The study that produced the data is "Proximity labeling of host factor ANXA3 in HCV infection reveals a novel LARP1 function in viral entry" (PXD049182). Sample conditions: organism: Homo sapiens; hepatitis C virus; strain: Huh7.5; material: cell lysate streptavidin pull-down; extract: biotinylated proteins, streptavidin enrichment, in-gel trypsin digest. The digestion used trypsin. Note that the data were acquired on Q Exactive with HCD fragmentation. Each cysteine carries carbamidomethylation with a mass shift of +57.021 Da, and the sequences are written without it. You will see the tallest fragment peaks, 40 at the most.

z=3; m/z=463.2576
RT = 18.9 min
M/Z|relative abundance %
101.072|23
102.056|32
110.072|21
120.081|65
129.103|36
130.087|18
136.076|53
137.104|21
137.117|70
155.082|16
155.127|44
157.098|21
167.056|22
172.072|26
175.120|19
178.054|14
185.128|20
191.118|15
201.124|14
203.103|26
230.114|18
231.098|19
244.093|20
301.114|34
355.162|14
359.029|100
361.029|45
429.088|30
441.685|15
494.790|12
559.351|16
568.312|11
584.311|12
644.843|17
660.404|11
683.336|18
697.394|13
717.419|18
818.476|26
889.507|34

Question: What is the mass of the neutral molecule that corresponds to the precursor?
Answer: 1386.751 Da. Working: subtract the proton mass 1.00728 from the m/z, then multiply by 3.

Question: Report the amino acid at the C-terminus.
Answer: K (lysine).

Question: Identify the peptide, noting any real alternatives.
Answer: VGNEVATGTGPNK(+8.01)K(+8.01)
Match confidence: 99%

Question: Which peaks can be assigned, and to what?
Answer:
102.056  imm. E
129.103  a2
137.117  y1-18
155.127  y1
157.098  b2
230.114  int ATG
301.114  int GNE
494.790  y10^2+
559.351  y5
644.843  y13^2+
660.404  y6
717.419  y7
818.476  y8
889.507  y9

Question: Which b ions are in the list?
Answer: b2.

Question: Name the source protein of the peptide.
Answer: Double-stranded RNA-binding protein Staufen homolog 2 (STAU2, Q9NUL3, Homo sapiens), residues 346 to 359.

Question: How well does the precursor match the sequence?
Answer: m/z calculated: 463.2552. Resulting error: +5.2 ppm.